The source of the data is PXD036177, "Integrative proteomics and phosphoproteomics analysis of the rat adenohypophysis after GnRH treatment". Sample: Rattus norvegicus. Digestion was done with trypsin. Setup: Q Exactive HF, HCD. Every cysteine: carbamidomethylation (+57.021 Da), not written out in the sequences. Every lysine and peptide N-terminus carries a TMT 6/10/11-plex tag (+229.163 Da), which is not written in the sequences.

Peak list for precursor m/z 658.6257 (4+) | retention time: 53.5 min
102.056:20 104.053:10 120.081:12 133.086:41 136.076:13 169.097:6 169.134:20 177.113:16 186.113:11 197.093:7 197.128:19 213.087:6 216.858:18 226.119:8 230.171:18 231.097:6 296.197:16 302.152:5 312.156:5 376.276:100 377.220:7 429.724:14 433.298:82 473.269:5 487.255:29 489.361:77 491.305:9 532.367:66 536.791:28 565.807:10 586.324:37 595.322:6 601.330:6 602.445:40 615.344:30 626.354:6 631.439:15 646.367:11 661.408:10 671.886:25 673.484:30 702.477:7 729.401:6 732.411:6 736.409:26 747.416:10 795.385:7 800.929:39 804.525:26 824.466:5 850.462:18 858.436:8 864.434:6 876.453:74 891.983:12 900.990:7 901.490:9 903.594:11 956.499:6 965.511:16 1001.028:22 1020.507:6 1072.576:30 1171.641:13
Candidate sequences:
1. SDEPKDVIEEVTEAVVGK | almost certain, 99%
Formula: C107[13C]12H198N23[15N]3O39
Theoretical neutral mass: 2630.4623 Da
Mass error: +4.3 ppm
Intensity explained: 42%
From protein: Golgin B1 (Golgb1, G3V6A8)
Location: 1756-1773
Taxon: Rattus norvegicus
Precursor neutral mass: 2630.474 Da
Ions assigned: 102.056 (immonium E); 230.171 (tag ion); 376.276 (y1); 433.298 (y2); 532.367 (y3); 565.807 (b6++); 615.344 (b7++); 631.439 (y4); 671.886 (b8++); 702.477 (y5); 736.409 (b9++); 800.929 (b10++); 850.462 (b11++); 891.983 (b12-H2O++); 900.990 (b12++); 901.490 (b12++ 13C); 956.499 (b13-H2O++); 965.511 (b13++); 1001.028 (b14++)
Likely co-fragmented peptide: DSTLTEPVVMALLK, charge 3, m/z 659.06; its peaks: 489.361 (y2); 602.445 (y3); 646.367 (b4); 673.484 (y4); 747.416 (b5); 804.525 (y5); 876.453 (b6); 903.594 (y6); 1072.576 (b8); 1171.641 (b9)